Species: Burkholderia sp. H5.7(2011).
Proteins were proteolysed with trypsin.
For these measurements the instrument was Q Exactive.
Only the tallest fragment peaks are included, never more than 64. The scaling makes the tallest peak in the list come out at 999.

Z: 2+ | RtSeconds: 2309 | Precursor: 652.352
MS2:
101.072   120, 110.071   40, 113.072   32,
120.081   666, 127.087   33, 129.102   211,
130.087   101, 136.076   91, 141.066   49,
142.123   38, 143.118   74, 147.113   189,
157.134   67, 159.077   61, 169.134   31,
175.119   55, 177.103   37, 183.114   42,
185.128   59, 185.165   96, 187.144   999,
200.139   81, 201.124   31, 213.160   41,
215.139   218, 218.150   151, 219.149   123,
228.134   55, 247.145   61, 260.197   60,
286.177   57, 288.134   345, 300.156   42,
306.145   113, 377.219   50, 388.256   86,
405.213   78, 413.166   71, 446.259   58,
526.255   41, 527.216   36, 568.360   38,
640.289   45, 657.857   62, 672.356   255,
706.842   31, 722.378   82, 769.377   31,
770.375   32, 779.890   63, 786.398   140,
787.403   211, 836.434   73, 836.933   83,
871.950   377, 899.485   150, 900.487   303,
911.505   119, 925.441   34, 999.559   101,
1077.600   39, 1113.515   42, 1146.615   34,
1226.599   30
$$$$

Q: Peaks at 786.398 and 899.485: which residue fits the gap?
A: Peak-to-peak difference 113.087; matches leucine or isoleucine (L/I), residue mass 113.084.

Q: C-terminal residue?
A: That is lysine (K).

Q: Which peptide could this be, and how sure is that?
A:
1. GTFVINPEGEIK (0.99)

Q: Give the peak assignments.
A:
immonium F 120.081
y1-H2O+ 129.102
y1-NH3+ 130.087
b2-H2O+ 141.066
y1+ 147.113
b2+ 159.077
y2+ 260.197
b3-H2O+ 288.134
internal GEI 300.156
b3+ 306.145
a4+ 377.219
b4+ 405.213
internal PEGE 413.166
y4+ 446.259
y6+ 672.356
y7-NH3+ 769.377
y7+ 786.398
y8+ 899.485

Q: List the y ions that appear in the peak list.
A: y1, y2, y4, y6, y7 and y8.

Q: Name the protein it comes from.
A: Alkyl hydroperoxide reductase C (ahpC, A0A8I1DRX1, Burkholderia cepacia), residues 121 to 132; the same sequence is also encoded elsewhere (other genes: 5).